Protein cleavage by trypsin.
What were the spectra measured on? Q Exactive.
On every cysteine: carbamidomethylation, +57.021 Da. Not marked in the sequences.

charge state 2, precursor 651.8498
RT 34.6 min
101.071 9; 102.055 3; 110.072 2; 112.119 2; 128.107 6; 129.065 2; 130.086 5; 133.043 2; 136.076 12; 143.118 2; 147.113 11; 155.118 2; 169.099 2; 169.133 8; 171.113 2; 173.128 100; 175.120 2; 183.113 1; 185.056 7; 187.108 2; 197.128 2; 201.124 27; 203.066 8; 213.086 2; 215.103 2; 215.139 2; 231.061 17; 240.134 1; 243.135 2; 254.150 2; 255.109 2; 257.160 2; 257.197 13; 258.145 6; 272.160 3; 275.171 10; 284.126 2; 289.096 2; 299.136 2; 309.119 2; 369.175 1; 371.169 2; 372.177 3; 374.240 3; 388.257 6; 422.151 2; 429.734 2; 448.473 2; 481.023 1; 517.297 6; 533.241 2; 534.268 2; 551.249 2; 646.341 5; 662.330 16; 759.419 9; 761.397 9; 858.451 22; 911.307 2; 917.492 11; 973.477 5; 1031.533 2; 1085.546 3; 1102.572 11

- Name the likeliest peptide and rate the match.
    TVANGTLEELQK (prob. 99%)

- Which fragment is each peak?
  a2 173.13, b2 201.12, y10 1102.57, y1 147.11, y8 917.49, y2 275.17, immonium Q 101.07, y6 759.42, y2-NH3 258.15, y3 388.26, y4 517.30, y1-NH3 130.09, y5 646.34, y10-NH3 1085.55, int LEE 372.18, b3 272.16, immonium E 102.06, y2-H2O 257.16, int VA-CO 143.12, int TL-H2O 197.13, b3-H2O 254.15, y9 1031.53, int LE 243.14, int VA 171.11, int TL 215.14, b4-NH3 369.18, b2-H2O 183.11

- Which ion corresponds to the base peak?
  The m/z 173.128 peak is a2, meaning the first 2 residues (TV), charge 1+, minus CO.